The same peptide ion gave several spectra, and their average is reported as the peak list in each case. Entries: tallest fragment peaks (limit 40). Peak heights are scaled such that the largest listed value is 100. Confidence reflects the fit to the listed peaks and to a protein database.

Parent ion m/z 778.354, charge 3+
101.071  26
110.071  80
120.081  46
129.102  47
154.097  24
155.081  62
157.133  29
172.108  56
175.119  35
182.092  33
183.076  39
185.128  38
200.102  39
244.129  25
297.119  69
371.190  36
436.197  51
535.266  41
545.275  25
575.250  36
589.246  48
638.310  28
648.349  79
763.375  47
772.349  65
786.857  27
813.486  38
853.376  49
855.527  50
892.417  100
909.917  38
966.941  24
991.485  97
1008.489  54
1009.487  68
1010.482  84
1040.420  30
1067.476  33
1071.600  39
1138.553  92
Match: QANSNLDEEGHFVEDLVTC[Carbamidomethyl]R
Confidence: 0.99
Alternatives: none
Modifications: carbamidomethylation on C19
Formula: C96H149N29O37S
Bonds covered: 13 of 19
From protein: DNA-directed RNA polymerase subunit beta (rpoB, P0A8V2)
Location: 618-637
Protein's organism: Escherichia coli
Order not shown by the fragments: Q1-A2, N3-S4, D7-G10, T18-C19
Explained peaks: y1 +R (175.12), y3 +TC[Carbamidomethyl] (436.20), y4 +V (535.27), y5 +L (648.35), y6 +D (763.38), y7 +E (892.42), y8 +V (991.49), y9 +F (1138.55), y10++ +H (638.31), y14++ (853.38), y15++ +L (909.92), y16++ +N (966.94), y18++ +NS (1067.48), b2 +QA (200.10), y13-H2O++ (786.86), b2-H2O (182.09), b2-NH3 (183.08), b3-NH3 (297.12), b10-H2O (1040.42), b11-H2O++ (589.25), a1 (101.07), a2 (172.11), p-H2O+++ (772.35), imm. H (110.07), imm. F (120.08)

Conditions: The sample material stems from Escherichia coli. The spectra were recorded with HCD fragmentation.